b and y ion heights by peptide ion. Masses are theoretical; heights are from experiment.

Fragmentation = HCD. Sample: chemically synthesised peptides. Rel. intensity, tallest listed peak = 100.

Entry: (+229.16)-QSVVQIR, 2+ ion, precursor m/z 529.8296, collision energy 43
175.119 93.02 "y1"
288.203 14.00 "y2"
358.229 37.01 "b1"
416.262 8.00 "y3"
445.261 87.01 "b2"
515.330 10.00 "y4"
544.329 100.00 "b3"
614.398 5.00 "y5"
643.398 46.00 "b4"
701.430 21.00 "y6"
771.456 21.00 "b5"

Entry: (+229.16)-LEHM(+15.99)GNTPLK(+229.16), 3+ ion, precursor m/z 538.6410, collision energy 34
293.710 25.00 "y3++"
305.182 23.00 "b3++"
343.254 2.00 "b1"
344.234 3.00 "y4++"
376.276 32.01 "y1"
378.699 21.00 "b4++"
407.210 10.00 "b5++"
464.231 31.01 "b6++"
472.297 16.00 "b2"
489.360 18.01 "y2"
514.755 14.00 "b7++"
586.413 100.00 "y3"
609.356 29.00 "b3"
619.824 2.00 "b9++"
687.460 13.00 "y4"
756.391 2.00 "b4"
801.503 4.00 "y5"
858.525 7.00 "y6"
927.456 2.00 "b6"
1028.503 1.00 "b7"

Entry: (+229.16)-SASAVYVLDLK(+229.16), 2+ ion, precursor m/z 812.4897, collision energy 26
317.202 11.00 "b1"
376.276 21.00 "y1"
388.239 13.00 "b2"
475.271 11.00 "b3"
489.360 100.00 "y2"
546.308 21.00 "b4"
604.387 18.99 "y3"
645.377 40.99 "b5"
717.471 22.00 "y4"
808.440 21.00 "b6"
816.539 14.00 "y5"
907.509 24.00 "b7"
979.603 31.01 "y6"
1020.593 12.00 "b8"
1078.671 12.00 "y7"
1135.620 66.02 "b9"
1149.708 7.00 "y8"
1236.740 9.00 "y9"
1248.704 10.00 "b10"
1307.777 6.00 "y10"

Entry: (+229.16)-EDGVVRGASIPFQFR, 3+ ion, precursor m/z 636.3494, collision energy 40
175.119 60.01 "y1"
322.187 10.00 "y2"
347.687 14.00 "y5++"
359.213 14.00 "b1"
443.253 17.00 "b6++"
450.246 10.00 "y3"
471.764 4.00 "b7++"
474.240 52.98 "b2"
507.283 5.00 "b8++"
531.261 34.01 "b3"
550.799 58.01 "b9++"
589.825 4.00 "y10++"
597.314 16.00 "y4"
607.341 72.02 "b10++"
630.330 73.00 "b4"
639.359 3.00 "y11++"
655.867 21.00 "b11++"
694.367 100.00 "y5"
717.404 87.01 "y13++"
729.398 46.00 "b5"
774.918 17.00 "y14++"
793.430 16.00 "b13++"
807.451 11.00 "y6"
866.965 10.00 "b14++"
894.483 18.01 "y7"
965.520 9.00 "y8"
1022.542 41.99 "y9"
1100.590 3.00 "b9"
1213.674 2.00 "b10"

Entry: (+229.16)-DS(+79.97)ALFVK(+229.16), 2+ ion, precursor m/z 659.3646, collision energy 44
345.197 77.00 "b1"
376.276 100.00 "y1"
475.344 43.99 "y2"
512.195 6.00 "b2"
583.233 2.00 "b3"
622.413 37.01 "y3"
696.317 5.00 "b4"
735.497 7.00 "y4"
806.534 8.00 "y5"
843.385 3.00 "b5"

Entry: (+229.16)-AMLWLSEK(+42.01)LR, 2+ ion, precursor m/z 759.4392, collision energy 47
175.119 79.00 "y1"
288.203 10.00 "y2"
301.207 100.00 "b1"
432.248 87.99 "b2"
458.309 20.00 "y3"
545.332 60.99 "b3"
587.351 4.00 "y4"
674.383 10.00 "y5"
731.411 21.00 "b4"
787.467 7.00 "y6"
844.495 6.00 "b5"
931.527 4.00 "b6"
973.547 4.00 "y7"

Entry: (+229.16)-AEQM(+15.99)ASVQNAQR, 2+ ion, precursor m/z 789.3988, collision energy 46
175.119 100.00 "y1"
301.207 79.00 "b1"
303.178 13.00 "y2"
358.196 6.00 "y6++"
374.215 24.00 "y3"
430.250 99.02 "b2"
488.258 17.00 "y4"
558.308 66.99 "b3"
616.316 11.00 "y5"
705.344 9.00 "b4"
715.385 31.01 "y6"
802.417 17.00 "y7"
863.413 6.00 "b6"
873.454 37.01 "y8"

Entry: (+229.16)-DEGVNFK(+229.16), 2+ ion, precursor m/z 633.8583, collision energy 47
345.197 100.00 "b1"
376.276 40.99 "y1"
474.240 37.01 "b2"
523.344 21.00 "y2"
531.261 56.01 "b3"
630.330 18.01 "b4"
637.387 15.00 "y3"
736.456 2.00 "y4"
744.373 22.00 "b5"
793.477 5.00 "y5"
891.441 2.00 "b6"
922.520 4.00 "y6"

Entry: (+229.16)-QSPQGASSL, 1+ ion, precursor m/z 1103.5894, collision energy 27
358.229 54.00 "b1"
445.261 100.00 "b2"
542.314 3.00 "b3"
659.336 75.98 "y7"
670.372 37.99 "b4"
727.394 24.00 "b5"
746.368 40.99 "y8"
798.431 75.00 "b6"
885.463 50.00 "b7"
972.495 37.99 "b8"

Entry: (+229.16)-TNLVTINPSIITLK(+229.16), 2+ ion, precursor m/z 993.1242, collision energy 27
331.218 10.53 "b1"
376.276 47.36 "y1"
445.261 10.53 "b2"
489.360 21.06 "y2"
558.345 36.84 "b3"
590.407 36.84 "y3"
657.413 78.96 "b4"
703.492 26.32 "y4"
758.461 36.84 "b5"
816.576 5.26 "y5"
871.545 63.13 "b6"
903.608 5.26 "y6"
985.588 100.00 "b7"
1000.660 73.68 "y7"
1114.703 57.91 "y8"
1227.787 10.53 "y9"
1282.757 10.53 "b10"
1328.835 31.57 "y10"
1395.841 5.26 "b11"
1427.903 10.53 "y11"

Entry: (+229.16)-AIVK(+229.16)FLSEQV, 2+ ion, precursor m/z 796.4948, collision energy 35
246.145 11.00 "y2"
301.207 77.00 "b1"
375.187 2.00 "y3"
414.291 74.02 "b2"
509.347 77.98 "b5++"
513.360 40.99 "b3"
565.889 91.02 "b6++"
609.405 60.01 "b7++"
673.926 100.00 "b8++"
737.955 72.02 "b9++"
870.618 13.00 "b4"
1017.686 9.00 "b5"
1079.630 17.00 "y7"
1130.770 8.00 "b6"
1178.698 16.00 "y8"
1217.802 6.00 "b7"
1291.782 11.00 "y9"
1346.845 3.00 "b8"